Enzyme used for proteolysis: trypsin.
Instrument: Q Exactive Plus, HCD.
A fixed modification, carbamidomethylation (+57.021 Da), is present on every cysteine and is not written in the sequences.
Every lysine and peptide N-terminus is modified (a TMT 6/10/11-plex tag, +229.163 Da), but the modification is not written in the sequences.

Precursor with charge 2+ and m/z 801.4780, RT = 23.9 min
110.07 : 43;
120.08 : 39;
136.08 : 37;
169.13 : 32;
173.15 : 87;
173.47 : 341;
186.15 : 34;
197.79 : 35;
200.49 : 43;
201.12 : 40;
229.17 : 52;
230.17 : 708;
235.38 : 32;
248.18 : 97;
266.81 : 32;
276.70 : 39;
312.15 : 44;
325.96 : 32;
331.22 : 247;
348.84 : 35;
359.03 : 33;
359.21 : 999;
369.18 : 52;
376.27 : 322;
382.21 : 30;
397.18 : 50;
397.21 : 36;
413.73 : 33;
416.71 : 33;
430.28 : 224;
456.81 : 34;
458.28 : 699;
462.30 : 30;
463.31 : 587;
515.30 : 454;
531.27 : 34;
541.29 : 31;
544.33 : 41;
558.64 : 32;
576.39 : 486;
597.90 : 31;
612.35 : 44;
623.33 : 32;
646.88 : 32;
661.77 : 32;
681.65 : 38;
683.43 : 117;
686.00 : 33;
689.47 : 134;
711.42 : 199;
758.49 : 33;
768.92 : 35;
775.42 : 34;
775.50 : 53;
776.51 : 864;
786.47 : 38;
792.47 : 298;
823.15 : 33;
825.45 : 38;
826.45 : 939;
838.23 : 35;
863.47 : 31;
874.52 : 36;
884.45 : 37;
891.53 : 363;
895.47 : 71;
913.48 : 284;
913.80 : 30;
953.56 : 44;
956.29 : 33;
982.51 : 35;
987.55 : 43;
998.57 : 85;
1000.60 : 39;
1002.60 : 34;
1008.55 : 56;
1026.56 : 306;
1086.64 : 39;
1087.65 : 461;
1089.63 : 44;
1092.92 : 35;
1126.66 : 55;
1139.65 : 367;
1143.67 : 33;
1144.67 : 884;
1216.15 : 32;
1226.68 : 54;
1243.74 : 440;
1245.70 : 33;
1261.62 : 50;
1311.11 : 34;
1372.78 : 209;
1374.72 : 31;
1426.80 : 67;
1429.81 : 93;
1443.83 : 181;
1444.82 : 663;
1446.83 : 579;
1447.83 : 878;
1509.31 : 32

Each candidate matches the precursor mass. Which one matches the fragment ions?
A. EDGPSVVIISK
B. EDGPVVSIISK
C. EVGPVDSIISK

Candidate C.

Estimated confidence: 0.99
Peak assignments:
  201.12 int. SI
  230.17 intact tag
  312.15 int. PVD
  331.22 a1
  359.21 b1
  369.18 int. GPVD
  376.27 y1
  430.28 a2
  458.28 b2
  463.31 y2
  515.30 b3
  544.33 y8^2
  576.39 y3
  612.35 b4
  683.43 a5
  689.47 y4
  711.42 b5
  758.49 y5-18
  776.51 y5
  792.47 p-18^2
  826.45 b6
  891.53 y6
  895.47 b7-18
  913.48 b7
  998.57 a8
  1008.55 b8-18
  1026.56 b8
  1087.65 y8
  1126.66 y9-18
  1139.65 b9
  1144.67 y9
  1226.68 b10
  1243.74 y10